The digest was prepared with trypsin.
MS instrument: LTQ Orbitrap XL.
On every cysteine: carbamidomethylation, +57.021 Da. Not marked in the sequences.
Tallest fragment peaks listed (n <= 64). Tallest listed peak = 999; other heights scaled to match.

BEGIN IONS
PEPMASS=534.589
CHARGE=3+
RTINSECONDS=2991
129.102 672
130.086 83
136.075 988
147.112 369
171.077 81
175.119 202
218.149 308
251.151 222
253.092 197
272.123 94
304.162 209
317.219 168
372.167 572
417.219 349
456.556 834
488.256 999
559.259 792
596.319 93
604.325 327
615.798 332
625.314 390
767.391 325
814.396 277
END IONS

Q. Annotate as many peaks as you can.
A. 175.12 [y1 +R], 417.22 [y4 +GNA], 488.26 [y5 +A], 625.31 [y6 +H], 559.26 [y11++], 615.80 [y12++ +L], 456.56 [y13+++ +H], 372.17 [b3 +YAH], 251.15 [HL internal], 136.08 [Y immonium]

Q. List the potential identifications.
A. YAHLGTGNYHAGNAR
Confidence: confident, 99%
Competing matches: none close